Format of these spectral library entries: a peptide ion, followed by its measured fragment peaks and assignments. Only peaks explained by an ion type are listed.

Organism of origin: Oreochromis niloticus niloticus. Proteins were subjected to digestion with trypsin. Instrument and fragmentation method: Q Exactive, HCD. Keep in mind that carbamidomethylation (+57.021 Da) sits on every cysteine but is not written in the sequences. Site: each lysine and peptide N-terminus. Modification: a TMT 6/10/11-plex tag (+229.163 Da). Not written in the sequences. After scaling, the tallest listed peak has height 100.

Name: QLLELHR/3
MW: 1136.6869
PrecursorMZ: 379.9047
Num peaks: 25
102.056 22 immonium E
110.072 84 immonium H
112.087 6 immonium R-NH3
156.593 9 y2++
157.109 3 y1-H2O
158.093 11 y1-NH3
175.119 55 y1
213.135 5 y3++
223.156 3 int. LH-CO
230.171 44 cleaved tag
251.151 9 int. LH
268.651 5 y4-H2O++
294.168 3 y2-H2O
295.152 10 y2-NH3
312.178 26 y2
330.234 15 a1
358.229 100 b1
425.263 27 y3
443.319 12 a2
471.314 62 b2
536.295 10 y4-H2O
554.306 34 y4
584.398 13 b3
667.391 5 y5
713.441 7 b4
Match probability: 99%

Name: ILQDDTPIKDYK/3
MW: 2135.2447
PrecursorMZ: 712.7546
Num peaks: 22
101.071 4 immonium Q
136.076 8 immonium Y
230.170 100 cleaved tag
242.150 3 int. LQ
315.259 18 a1
343.254 29 b1
376.275 23 y1
456.338 10 b2
506.316 4 y4++
539.339 20 y2
584.397 5 b3
611.384 9 y6++
654.366 6 y3
661.907 21 y7++
699.425 8 b4
719.421 7 y8++
776.933 3 y9++
799.463 9 b10++
814.451 19 b5
840.965 3 y10++
897.505 7 y11++
915.497 5 b6
Match probability: 99%

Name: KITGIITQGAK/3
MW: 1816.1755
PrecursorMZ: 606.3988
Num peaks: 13
101.071 11 immonium Q
230.170 100 cleaved tag
376.275 50 y1
429.794 12 b4++
447.313 5 y2
486.336 17 b5++
504.334 16 y3
542.878 10 b6++
593.404 4 b7++
632.394 4 y4
733.444 10 y5
846.528 4 y6
971.668 5 b5
Match probability: 99%